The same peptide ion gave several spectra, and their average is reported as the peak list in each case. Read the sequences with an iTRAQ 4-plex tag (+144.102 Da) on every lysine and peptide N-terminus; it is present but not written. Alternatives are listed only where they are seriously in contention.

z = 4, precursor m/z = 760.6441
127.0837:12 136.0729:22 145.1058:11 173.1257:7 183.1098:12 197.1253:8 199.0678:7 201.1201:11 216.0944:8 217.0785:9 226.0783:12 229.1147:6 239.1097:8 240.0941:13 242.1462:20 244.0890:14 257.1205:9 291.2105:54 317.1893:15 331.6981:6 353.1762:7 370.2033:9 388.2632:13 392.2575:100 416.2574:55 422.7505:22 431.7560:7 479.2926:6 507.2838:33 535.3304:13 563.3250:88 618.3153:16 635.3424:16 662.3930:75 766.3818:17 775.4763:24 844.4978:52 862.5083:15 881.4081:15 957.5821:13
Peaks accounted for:
392.26: y2
563.33: b4
662.39: b5
416.26: b3
291.21: y1
844.50: b7-H2O
507.28: y3
775.48: b6
242.15: int LQ
766.38: y5
635.34: y4
618.32: y4-NH3
862.51: b7
881.41: y6
317.19: b2
244.09: int NE
957.58: b8-H2O
388.26: a3
535.33: a4
183.11: int LS-H2O
226.08: int NE-H2O
201.12: int LS
145.11: intact tag
257.12: int QQ
370.20: int LQQ
217.08: int DT
216.09: int TN
173.13: int LS-CO
199.07: int DT-H2O
229.11: int LD
Proposed peptide: TAVFVLSILQQLDTNENQDMQDTK (confidence 0.99)
Elemental formula: C125[13C]6H215N33[15N]2O45S
Share of listed intensity explained: 87%
Residues whose order the peaks leave open: T1-A2, I8-Q18

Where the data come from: The sample is from Plasmodium falciparum. Fragmentation technique: HCD.